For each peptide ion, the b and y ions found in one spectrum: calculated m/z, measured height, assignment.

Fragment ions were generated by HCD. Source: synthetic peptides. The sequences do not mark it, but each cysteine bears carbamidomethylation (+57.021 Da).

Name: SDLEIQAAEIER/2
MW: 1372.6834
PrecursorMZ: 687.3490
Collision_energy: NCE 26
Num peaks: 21
175.119 8 y1
203.066 9 b2
304.162 8 y2
316.150 33 b3
408.714 2 y7^2
417.246 9 y3
445.193 68 b4
465.256 6 y8^2
546.288 16 y4
558.277 19 b5
586.320 6 y10^2
617.325 36 y5
686.336 4 b6
688.362 61 y6
757.373 6 b7
816.421 100 y7
828.410 3 b8
929.505 60 y8
957.452 2 b9
1058.548 26 y9
1171.632 4 y10

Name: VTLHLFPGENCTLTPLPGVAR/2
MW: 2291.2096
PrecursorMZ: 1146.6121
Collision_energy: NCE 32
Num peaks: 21
175.119 2 y1
451.266 43 b4
499.299 14 y5
564.350 51 b5
709.436 18 y7
711.419 39 b6
791.406 8 y15^2
810.483 8 y8
864.941 9 y16^2
923.567 2 y9
990.012 15 y18^2
1024.615 1 y10
1046.554 5 y19^2
1184.646 2 y11
1298.688 8 y12
1482.741 2 b13
1484.753 7 y14
1581.805 100 y15
1583.789 2 b14
1728.874 33 y16
1841.958 7 y17

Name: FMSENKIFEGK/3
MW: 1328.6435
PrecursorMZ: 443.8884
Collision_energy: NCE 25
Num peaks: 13
147.113 2 y1
204.134 10 y2
279.116 8 b2
333.177 3 y3
418.237 8 y7^2
480.245 10 y4
482.759 1 y8^2
526.275 100 y9^2
591.795 43 y10^2
593.329 8 y5
721.424 1 y6
737.329 1 b6
835.467 3 y7

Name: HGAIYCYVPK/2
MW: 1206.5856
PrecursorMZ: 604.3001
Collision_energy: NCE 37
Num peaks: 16
147.113 24 y1
195.088 27 b2
244.166 100 y2
266.125 22 b3
271.640 3 b5^2
343.234 3 y3
351.655 3 b6^2
379.209 26 b4
542.272 27 b5
666.328 2 y5
702.303 33 b6
829.391 2 y6
865.366 25 b7
964.435 9 b8
1013.512 2 y8
1070.534 3 y9

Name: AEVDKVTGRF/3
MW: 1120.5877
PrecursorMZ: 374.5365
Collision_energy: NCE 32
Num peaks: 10
166.086 5 y1
201.087 19 b2
354.214 11 y6^2
379.209 22 y3
411.727 9 y7^2
461.261 6 y8^2
480.257 100 y4
579.325 89 y5
707.420 23 y6
822.447 27 y7

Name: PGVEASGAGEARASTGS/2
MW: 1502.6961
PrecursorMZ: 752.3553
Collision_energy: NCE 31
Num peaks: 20
155.081 53 b2
254.150 41 b3
383.193 52 b4
454.230 24 b5
541.262 14 b6
578.289 6 y6
620.799 10 b14^2
649.326 22 y7
669.320 9 b8
671.323 8 b15^2
699.834 11 b16^2
778.369 11 y8
835.390 37 y9
855.384 7 b10
906.428 11 y10
963.449 50 y11
1050.481 100 y12
1121.518 62 y13
1250.561 37 y14
1406.651 18 y16

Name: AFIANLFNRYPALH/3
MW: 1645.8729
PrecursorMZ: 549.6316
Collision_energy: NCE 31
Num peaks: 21
156.077 100 y1
219.113 12 b2
269.161 18 y2
332.197 7 b3
340.198 2 y3
403.234 1 b4
435.733 2 y7^2
437.251 15 y4
509.267 9 y8^2
517.277 1 b5
565.809 8 y9^2
600.314 3 y5
622.830 28 y10^2
658.349 36 y11^2
756.415 2 y6
870.458 6 y7
1017.526 10 y8
1130.611 3 y9
1244.653 2 y10
1307.690 15 b11
1378.727 6 b12

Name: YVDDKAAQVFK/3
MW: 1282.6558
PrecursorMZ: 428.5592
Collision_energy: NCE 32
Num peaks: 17
147.113 51 y1
263.139 12 b2
294.181 70 y2
378.166 3 b3
393.250 22 y3
396.242 34 y7^2
453.756 40 y8^2
511.269 57 y9^2
521.308 13 y4
560.803 25 y10^2
592.345 49 y5
663.382 100 y6
692.325 1 b6
791.477 16 y7
891.421 3 b8
906.504 10 y8
1021.531 9 y9